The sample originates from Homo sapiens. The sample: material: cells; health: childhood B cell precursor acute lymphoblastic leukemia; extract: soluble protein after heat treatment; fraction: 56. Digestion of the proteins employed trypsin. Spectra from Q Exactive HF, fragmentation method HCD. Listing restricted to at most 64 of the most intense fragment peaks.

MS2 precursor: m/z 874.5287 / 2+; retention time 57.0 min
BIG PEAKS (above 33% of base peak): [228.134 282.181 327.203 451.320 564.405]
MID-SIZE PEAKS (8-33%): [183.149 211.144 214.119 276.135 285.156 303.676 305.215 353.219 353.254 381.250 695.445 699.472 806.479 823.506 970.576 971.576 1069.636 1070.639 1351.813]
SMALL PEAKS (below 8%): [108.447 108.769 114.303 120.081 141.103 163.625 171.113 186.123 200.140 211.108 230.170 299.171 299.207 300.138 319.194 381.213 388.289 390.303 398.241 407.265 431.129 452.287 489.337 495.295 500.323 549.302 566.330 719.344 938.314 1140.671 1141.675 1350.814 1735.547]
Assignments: 120.08 immonium F, 171.11 internal VA, 183.15 internal PL-CO, 186.12 internal NV-CO, 200.14 a2, 211.11 b2-NH3, 211.14 internal PL, 214.12 internal NV, 228.13 b2, 276.14 internal FQ, 282.18 internal APL, 285.16 internal NVA, 299.21 a3, 305.22 whole tag, 327.20 b3, 353.22 internal APLA, 381.21 b4-NH3, 381.25 internal VAPL, 398.24 b4, 451.32 y1, 495.30 b5, 564.41 y2, 695.45 y3, 806.48 y4-NH3, 823.51 y4, 970.58 y5, 1069.64 y6, 1140.67 y7, 1141.68 y7 iso1, 1350.81 y9
Shortlist:
- LNVAPLAVFQMLK(+304.21) | 99%
Mods: a TMTpro tag on K13
Mass error: +2.1 ppm
Intensity explained: 73%
Bond coverage: 11 of 12
Measured neutral mass: 1747.043 Da
Residues whose order the peaks leave open: L1-N2